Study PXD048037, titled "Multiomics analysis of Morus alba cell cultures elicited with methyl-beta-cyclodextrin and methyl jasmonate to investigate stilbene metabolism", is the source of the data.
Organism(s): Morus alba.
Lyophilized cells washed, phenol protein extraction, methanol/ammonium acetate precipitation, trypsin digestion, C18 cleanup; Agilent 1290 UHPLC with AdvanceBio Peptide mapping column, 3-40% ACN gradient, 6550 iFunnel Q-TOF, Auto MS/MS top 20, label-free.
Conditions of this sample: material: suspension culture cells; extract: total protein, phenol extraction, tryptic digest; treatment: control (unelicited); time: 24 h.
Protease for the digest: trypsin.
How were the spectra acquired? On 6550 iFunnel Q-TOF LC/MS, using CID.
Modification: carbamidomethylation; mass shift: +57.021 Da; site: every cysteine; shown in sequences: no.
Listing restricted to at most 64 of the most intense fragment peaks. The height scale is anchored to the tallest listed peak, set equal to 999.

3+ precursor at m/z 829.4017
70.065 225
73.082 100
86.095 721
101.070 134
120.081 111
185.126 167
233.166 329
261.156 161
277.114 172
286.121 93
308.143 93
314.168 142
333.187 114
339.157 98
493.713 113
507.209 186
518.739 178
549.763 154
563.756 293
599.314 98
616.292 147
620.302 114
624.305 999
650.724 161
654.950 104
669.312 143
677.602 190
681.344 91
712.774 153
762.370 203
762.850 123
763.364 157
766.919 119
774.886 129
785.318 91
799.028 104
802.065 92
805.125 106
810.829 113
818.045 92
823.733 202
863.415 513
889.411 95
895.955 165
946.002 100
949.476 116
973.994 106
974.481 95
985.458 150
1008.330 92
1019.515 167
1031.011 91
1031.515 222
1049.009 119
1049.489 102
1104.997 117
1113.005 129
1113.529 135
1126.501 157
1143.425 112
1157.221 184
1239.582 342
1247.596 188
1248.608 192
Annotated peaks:
ion	m/z
y(3) +ASR	333.187
y(7)	762.370
y(8) +T	863.415
y(10) +GV	1019.515
y(12) +PM	1247.596
y(12)++	624.305
y(18)++	973.994
y(20)++ +E(+21.98)Q	1113.529
b(2) +IF	261.156
b(9)	1126.501
b(10) +L	1239.582
y(20)-NH3++	1104.997
a(2)	233.166
precursor-NH3+++	823.733
internal PMG	286.121
Imm-P	70.065
Imm-L/I	86.095
Imm-Q	101.070
Imm-F	120.081
y(12) M+1	1248.608
Sequences that fit:
  IFEQAQNCLLPMGVTSENVASR plus a sodium ion in place of a proton (+21.982 Da), site not determined - about even, 40%
Observed mass: 2485.183 Da